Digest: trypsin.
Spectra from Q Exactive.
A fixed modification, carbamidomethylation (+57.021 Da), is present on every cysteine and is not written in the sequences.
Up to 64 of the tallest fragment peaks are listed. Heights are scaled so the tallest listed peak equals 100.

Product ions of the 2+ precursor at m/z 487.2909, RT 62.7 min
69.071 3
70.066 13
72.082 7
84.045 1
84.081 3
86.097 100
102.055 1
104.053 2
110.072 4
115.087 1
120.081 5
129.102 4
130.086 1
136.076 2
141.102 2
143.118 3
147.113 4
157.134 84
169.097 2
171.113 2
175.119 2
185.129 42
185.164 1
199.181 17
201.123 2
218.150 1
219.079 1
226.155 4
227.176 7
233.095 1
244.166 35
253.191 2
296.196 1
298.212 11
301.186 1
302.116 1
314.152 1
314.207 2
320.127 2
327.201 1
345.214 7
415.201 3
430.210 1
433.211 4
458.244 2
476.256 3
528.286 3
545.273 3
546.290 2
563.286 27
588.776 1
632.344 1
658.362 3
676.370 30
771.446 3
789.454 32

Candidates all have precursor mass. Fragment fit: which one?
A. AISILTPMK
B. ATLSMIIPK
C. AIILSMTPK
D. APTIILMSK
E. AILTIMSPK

(C)
Ion matches (b and y): 4 for A, 3 for B, 9 for C, 2 for D and 6 for E.

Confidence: secure
Fragment ions: immonium P 70.066, immonium K-NH3 84.081, immonium L/I 86.097, immonium M 104.053, y1-H2O+ 129.102, y1-NH3+ 130.086, y1+ 147.113, a2+ 157.134, b2+ 185.129, int II-CO 199.181, int LS 201.123, int SM 219.079, y2-H2O+ 226.155, int II 227.176, int MT 233.095, y2+ 244.166, int ILS-H2O 296.196, b3+ 298.212, int SMT-H2O 302.116, int ILS 314.207, int SMT 320.127, y3-H2O+ 327.201, y3+ 345.214, int LSMT 433.211, y4-H2O+ 458.244, y4+ 476.256, y5-H2O+ 545.273, y5+ 563.286, y6-H2O+ 658.362, y6+ 676.370, y7-H2O+ 771.446, y7+ 789.454